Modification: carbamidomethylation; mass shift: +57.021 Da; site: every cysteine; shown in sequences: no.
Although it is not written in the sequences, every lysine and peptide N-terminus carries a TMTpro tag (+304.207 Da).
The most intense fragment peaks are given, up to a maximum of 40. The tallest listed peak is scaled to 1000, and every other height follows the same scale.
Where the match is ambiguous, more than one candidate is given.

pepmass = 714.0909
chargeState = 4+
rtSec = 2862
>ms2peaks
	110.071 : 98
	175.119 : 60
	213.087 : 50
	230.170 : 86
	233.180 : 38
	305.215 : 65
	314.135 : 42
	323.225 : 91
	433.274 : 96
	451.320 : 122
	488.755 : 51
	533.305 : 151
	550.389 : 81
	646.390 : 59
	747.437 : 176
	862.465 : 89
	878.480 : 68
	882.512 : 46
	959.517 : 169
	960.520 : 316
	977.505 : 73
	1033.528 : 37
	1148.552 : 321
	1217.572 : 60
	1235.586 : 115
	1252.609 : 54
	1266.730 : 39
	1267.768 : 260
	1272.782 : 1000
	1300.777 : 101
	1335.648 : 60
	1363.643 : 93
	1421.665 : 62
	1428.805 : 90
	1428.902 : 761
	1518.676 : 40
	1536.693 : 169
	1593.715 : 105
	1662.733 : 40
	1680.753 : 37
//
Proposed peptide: RDGVEDGDSQGDGSSQPDTISIASR
Estimated confidence: 0.90
Modifications: only the fixed ones
Calculated mass: 2852.3345 Da
Precursor mass error: +0.0 ppm
Share of listed intensity explained: 30%
Cleavages seen: 11 of 24
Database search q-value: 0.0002
From protein: Kalirin (Kalrn, P97924)
Position in protein: 1582-1606
Species: Rattus norvegicus
Neutral mass: 2852.334 Da
Fragment annotation: 175.119 -> y1, 533.305 -> y5, 646.390 -> y6, 747.437 -> y7, 862.465 -> y8, 959.517 -> y9, 488.755 -> b6++, 1033.528 -> b7, 1148.552 -> b8, 1235.586 -> b9, 1363.643 -> b10, 1217.572 -> b9-H2O, 1518.676 -> b12-NH3, 1662.733 -> b14-NH3, 1335.648 -> a10, 314.135 -> PDT internal, 305.215 -> intact tag

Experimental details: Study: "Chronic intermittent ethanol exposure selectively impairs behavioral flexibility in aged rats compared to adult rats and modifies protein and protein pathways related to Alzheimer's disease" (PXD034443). The sample was taken from Rattus norvegicus. Recorded for this sample: material: hippocampus; time: young adult (8 weeks old at start); tmt mix: ethanol gavage and water gavage rats; fraction: 2. The protein sample was treated with trypsin for digestion. The mass spectrometer used for acquisition was Q Exactive HF.